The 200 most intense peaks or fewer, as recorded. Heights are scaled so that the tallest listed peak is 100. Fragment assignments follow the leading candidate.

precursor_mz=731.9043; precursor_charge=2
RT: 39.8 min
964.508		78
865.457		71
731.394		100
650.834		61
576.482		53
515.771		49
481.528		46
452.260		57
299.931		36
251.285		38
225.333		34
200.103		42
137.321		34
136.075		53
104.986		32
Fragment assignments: 452.260 [y4], 865.457 [y9], 964.508 [y10 +V], 200.103 [b2 +AQ]
Best candidate: AQLSVVGADGLPHAK
P(correct): 0.90
Other contenders: none
Chemical formula: C64H107N19O20
Monoisotopic mass: 1461.7940 Da
Precursor error: +0.0 ppm
Matched intensity: 32%
Bond coverage: 4 of 14
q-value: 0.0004
From protein: Peptidase M20 dimerisation domain-containing protein (GSPATT00008688001, A0CN80)
Position in protein: 315-329
Taxon: Paramecium tetraurelia
Precursor neutral mass: 1461.794 Da
Order not shown by the fragments: A1-Q2, L3-V5, G7-L11, P12-K15

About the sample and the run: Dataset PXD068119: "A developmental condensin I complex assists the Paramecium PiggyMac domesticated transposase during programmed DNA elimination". The sample analysed here came from Paramecium tetraurelia. The digestion used trypsin. Mass spectrometer: timsTOF Pro 2.